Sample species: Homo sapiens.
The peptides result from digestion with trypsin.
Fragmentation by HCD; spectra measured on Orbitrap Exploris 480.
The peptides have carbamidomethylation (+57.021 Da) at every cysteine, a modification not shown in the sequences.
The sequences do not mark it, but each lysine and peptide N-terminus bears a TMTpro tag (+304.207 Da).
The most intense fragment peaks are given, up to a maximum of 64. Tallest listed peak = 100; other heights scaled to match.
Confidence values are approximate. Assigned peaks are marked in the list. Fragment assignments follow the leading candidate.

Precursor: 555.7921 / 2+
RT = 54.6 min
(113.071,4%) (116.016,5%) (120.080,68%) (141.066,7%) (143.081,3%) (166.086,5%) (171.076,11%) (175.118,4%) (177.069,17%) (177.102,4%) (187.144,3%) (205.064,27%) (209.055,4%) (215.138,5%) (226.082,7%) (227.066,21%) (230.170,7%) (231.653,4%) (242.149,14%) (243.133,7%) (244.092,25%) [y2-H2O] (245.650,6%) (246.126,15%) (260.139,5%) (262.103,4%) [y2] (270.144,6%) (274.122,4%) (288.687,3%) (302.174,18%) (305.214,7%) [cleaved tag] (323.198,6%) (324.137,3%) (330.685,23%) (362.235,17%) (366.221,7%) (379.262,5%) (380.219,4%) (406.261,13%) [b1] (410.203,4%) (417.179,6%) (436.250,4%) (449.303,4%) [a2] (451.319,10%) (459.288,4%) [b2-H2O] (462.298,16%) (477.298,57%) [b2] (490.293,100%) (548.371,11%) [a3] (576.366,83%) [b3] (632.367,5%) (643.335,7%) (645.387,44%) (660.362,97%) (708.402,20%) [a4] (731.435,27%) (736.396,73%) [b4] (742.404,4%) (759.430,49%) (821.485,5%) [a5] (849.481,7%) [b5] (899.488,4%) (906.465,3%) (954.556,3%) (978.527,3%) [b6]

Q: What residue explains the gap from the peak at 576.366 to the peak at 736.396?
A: For a gap of 160.030, the match is cysteine (C) with carbamidomethylation, with residue mass 160.031.

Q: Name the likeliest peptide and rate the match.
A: TAVCIEN (near certain, 98%)

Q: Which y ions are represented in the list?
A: y2.

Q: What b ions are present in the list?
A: b1, b2, b3, b4, b5 and b6.

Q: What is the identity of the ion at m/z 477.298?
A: The m/z 477.298 peak is b2, meaning the first 2 residues (TA), charge 1+.